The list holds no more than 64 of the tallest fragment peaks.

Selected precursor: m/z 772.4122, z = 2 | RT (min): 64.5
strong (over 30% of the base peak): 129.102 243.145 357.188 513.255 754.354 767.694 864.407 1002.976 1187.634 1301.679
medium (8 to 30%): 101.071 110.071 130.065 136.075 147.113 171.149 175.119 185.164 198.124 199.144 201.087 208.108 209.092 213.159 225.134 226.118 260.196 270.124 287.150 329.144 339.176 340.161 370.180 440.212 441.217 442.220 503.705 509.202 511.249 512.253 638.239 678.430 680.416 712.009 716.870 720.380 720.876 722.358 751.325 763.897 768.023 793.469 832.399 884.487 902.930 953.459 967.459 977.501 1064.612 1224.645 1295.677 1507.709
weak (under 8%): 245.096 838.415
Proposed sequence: NKNPLIILESC(+57.02)DK - 0.99
Modifications: carbamidomethylation on C11 | Monoisotopic mass: 1542.8076 Da | Precursor error: +1.5 ppm | Intensity explained: 39% | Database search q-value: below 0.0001 | Residues whose order the peaks leave open: N1-K2, P4-L5, S10-D12
Ion assignments:
y1-H2O	129.10
y1	147.11
b2-H2O	225.13
b2-NH3	226.12
b2	243.15
b3-H2O	339.18
b3-NH3	340.16
b3	357.19
y4	509.20
y5	638.24
b6	680.42
y6	751.33
precursor-NH3^2+	763.90
y7	864.41
y8	977.50
y10	1187.63
y11	1301.68

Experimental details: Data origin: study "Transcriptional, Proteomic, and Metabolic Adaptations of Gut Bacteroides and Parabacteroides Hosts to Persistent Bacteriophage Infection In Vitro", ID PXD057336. Proteins were digested with trypsin. Run on Orbitrap Exploris 480, fragmented with HCD.